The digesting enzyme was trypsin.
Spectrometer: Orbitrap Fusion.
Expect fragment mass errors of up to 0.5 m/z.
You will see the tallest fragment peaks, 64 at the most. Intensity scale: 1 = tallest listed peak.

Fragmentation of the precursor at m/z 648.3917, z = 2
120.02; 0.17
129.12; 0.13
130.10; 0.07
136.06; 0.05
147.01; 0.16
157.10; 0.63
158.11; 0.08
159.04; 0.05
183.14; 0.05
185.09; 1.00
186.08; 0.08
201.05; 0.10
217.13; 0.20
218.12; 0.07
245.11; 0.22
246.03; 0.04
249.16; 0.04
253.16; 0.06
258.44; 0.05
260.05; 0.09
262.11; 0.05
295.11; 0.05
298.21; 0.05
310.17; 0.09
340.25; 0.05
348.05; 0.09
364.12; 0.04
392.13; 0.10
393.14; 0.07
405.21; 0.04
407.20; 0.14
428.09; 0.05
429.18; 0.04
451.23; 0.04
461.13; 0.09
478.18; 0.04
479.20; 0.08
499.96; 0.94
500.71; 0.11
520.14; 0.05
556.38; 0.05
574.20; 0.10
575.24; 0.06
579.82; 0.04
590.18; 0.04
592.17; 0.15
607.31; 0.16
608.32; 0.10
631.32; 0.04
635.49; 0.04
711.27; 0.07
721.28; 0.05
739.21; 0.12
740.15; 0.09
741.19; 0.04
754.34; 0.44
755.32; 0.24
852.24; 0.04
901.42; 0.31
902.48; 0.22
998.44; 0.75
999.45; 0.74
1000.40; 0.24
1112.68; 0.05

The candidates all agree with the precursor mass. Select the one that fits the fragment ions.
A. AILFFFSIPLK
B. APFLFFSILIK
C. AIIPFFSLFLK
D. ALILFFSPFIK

C; AIIPFFSLFLK.

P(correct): 0.99
Matched peaks: {"120.02": "imm. F", "147.01": "y1", "157.10": "a2", "185.09": "b2", "260.05": "y2", "298.21": "b3", "407.20": "y3", "451.23": "y7²⁺", "499.96": "y8²⁺", "520.14": "y4", "556.38": "y9²⁺", "590.18": "y5-NH3", "607.31": "y5", "754.34": "y6", "755.32": "y6 13C", "901.42": "y7", "902.48": "y7 13C", "998.44": "y8"}